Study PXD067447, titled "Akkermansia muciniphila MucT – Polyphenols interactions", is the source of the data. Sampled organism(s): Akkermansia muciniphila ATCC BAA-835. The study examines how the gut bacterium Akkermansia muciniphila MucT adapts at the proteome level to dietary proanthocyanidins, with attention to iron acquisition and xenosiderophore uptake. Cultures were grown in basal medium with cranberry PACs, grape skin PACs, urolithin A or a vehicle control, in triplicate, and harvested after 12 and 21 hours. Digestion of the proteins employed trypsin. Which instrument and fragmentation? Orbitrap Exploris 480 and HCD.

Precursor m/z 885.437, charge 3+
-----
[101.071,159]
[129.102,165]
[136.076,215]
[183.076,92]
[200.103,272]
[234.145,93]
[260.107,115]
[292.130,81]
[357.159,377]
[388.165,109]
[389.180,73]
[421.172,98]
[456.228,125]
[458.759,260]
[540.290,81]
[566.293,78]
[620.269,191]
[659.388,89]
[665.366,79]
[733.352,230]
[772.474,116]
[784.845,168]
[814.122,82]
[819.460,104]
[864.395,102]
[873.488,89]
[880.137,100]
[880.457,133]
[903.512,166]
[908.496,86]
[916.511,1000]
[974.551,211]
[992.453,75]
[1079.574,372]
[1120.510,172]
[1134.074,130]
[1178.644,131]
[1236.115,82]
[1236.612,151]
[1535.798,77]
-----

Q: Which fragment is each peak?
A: {"y2 +SK": 234.145, "y8": 819.460, "y9 +P": 916.511, "y9++": 458.759, "y10 +Y": 1079.574, "y10++": 540.290, "y11 +V": 1178.644, "b2 +AQ": 200.103, "b5 +YQE": 620.269, "b6 +I": 733.352, "b7 +M": 864.395, "b8 +Q": 992.453, "b9 +Q": 1120.510, "y1-H2O": 129.102, "b2-NH3": 183.076, "int(MQ)": 260.107, "int(QY)": 292.130, "int(QPM)": 357.159, "int(MQQ)": 388.165, "int(YQE)": 421.172, "int(PMQV)": 456.228, "immonium Q": 101.071, "immonium Y": 136.076}

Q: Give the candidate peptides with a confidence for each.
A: AQYQEIMQQPMQVYPGSQLTVSK
Reliability: 0.99

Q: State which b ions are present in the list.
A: b2, b5, b6, b7, b8 and b9.

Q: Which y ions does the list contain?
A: y2, y8, y9, y10 and y11.

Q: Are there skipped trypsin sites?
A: None were missed.

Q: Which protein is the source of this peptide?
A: Sodium ion-translocating decarboxylase, beta subunit (Amuc_0204, B2UM99), residues 118 to 140.